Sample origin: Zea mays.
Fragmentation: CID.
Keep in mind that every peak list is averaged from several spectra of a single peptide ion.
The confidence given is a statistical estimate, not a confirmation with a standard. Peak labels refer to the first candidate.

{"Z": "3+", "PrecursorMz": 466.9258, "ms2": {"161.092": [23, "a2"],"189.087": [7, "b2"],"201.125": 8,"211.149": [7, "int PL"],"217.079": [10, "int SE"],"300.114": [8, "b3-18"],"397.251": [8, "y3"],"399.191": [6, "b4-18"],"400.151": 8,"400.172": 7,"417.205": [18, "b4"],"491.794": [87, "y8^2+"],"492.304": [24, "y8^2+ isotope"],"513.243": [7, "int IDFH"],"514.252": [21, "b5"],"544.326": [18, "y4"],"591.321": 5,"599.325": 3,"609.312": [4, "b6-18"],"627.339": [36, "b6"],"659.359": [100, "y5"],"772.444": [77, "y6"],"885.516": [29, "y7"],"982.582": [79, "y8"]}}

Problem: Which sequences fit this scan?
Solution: TSEVPLIDFHLK, confident

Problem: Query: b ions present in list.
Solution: b2, b4, b5 and b6.

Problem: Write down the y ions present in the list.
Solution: y3, y4, y5, y6, y7 and y8.

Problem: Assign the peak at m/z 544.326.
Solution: The peak at m/z 544.326 comes from y4, that is, the last 4 residues (FHLK), charge 1+.